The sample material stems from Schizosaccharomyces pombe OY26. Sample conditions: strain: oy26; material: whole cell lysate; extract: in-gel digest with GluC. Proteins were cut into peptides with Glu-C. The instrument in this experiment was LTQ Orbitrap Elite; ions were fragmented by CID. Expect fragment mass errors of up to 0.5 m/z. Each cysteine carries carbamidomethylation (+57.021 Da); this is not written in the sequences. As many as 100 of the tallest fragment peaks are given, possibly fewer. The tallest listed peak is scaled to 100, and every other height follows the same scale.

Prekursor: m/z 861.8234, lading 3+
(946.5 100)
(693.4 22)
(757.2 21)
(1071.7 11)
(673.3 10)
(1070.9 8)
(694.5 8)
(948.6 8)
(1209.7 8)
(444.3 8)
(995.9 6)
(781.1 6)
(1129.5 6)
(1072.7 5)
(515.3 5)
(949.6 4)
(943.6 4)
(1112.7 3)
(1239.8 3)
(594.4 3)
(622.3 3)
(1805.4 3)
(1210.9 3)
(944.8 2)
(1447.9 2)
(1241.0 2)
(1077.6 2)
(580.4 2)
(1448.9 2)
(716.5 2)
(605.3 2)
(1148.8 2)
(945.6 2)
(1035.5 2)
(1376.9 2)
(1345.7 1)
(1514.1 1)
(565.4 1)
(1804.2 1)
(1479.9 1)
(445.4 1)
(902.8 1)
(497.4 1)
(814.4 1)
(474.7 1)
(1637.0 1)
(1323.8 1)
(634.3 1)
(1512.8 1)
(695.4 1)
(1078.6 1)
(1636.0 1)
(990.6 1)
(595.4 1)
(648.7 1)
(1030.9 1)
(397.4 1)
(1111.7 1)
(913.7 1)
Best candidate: ALAAPVAVPAPIPAPVAEPAPPAAPAKE (90%)
Modifications: none; Calculated mass: 2582.4472 Da; Mass error: +0.4 ppm; Intensity explained: 79%; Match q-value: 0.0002; Protein match: Actin cytoskeleton-regulatory complex protein sla1 (sla1, O13736); Neutral mass: 2582.448 Da
Ion assignments: y4 444.3, y4 isotope 445.4, y5 515.3, b7 594.4, b7 isotope 595.4, y14++ 673.3, b8 693.4, b8 isotope 694.5, y16++ 757.2, y20++ 946.5, y10 948.6, y10 isotope 949.6, y21++ 995.9, b24++ 1070.9, b12 1071.7, b12 isotope 1072.7, y11 1077.6, y11 isotope 1078.6, y24++ 1129.5, b27-H2O++ 1209.7, b14 1239.8, b14 isotope 1241.0, y16 1512.8